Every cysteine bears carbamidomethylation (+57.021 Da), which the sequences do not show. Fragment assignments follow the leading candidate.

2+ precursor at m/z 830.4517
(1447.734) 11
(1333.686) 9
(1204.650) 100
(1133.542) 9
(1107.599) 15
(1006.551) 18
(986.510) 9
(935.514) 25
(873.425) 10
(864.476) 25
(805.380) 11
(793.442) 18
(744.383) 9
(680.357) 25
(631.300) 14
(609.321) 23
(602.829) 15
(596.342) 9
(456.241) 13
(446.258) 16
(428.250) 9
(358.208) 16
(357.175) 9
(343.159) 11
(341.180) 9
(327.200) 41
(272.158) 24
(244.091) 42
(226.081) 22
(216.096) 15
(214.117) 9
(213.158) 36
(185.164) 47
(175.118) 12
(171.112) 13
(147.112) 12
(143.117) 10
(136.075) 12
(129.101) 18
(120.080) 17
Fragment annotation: -
Match: not identified
Neutral mass: 1658.889 Da

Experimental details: The proteins underwent trypsin digestion. MS instrument: Q Exactive Plus | fragmentation: HCD.